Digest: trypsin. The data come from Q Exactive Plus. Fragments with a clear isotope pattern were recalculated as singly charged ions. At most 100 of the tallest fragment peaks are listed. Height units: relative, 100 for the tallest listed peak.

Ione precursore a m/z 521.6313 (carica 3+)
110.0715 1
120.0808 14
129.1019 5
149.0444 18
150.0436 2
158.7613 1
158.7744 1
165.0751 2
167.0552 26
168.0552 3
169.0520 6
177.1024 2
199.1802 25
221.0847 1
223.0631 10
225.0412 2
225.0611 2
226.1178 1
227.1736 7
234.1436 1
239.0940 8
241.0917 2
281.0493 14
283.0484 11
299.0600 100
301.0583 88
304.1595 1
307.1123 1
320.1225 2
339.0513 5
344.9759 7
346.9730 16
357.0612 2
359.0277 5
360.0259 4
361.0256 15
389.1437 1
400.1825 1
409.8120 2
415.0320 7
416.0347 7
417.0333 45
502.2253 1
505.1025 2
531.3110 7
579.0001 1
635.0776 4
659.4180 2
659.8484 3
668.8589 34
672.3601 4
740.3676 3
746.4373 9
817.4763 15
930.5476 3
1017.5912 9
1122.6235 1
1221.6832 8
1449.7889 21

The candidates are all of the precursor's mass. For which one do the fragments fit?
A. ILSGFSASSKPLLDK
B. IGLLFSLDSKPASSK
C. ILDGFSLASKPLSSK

Option: C; peptide: ILDGFSLASKPLSSK. The matched b and y ions number 3 for A, 2 for B and 10 for C.

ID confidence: 0.99
Ion assignments:
ion	m/z
y(2) +SK	234.14
y(5) +PLS	531.31
y(7) +SK	746.44
y(8) +A	817.48
y(9) +L	930.55
y(10) +S	1017.59
y(12) +GF	1221.68
y(13)^2 +D	668.86
y(14) +L	1449.79
b(2) +IL	227.17
y(1)-H2O	129.10
y(13)-H2O^2	659.85
a(2)	199.18
internal DGF	320.12
Imm-F	120.08